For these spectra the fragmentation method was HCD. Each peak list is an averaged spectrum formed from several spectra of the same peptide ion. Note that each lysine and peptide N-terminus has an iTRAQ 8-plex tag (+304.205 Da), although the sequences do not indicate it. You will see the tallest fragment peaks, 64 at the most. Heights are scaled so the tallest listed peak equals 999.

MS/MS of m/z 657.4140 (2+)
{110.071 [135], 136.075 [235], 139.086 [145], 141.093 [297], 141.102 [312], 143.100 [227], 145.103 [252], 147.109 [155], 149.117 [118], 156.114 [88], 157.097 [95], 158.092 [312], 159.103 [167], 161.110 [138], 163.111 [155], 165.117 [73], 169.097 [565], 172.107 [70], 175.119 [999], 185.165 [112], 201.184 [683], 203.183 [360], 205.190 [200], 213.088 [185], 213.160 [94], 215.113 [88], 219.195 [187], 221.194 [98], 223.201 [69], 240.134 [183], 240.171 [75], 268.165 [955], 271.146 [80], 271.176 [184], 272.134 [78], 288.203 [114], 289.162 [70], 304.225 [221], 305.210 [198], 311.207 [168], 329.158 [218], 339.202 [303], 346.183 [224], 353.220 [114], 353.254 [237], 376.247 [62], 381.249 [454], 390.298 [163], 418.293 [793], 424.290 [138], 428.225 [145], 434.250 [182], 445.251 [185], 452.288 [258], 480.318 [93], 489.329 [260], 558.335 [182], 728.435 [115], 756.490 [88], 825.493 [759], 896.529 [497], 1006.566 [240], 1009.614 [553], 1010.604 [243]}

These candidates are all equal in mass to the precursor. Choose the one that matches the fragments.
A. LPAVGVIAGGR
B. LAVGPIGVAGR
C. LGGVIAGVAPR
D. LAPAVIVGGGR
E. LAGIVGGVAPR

D: LAPAVIVGGGR.

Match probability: 99%
Peak identities: 158.092 -> y1-NH3+, 175.119 -> y1+, 215.113 -> y2-NH3+, 240.134 -> APA internal, 268.165 -> PAV internal, 271.146 -> y3-H2O+, 272.134 -> y3-NH3+, 289.162 -> y3+, 305.210 -> cleaved tag, 329.158 -> y4-NH3+, 339.202 -> APAV internal, 346.183 -> y4+, 381.249 -> PAVI internal, 390.298 -> a1+, 418.293 -> b1+, 428.225 -> y5-NH3+, 445.251 -> y5+, 480.318 -> PAVIV internal, 489.329 -> b2+, 558.335 -> y6+, 728.435 -> y8+, 756.490 -> b5+, 825.493 -> y9+, 896.529 -> y10+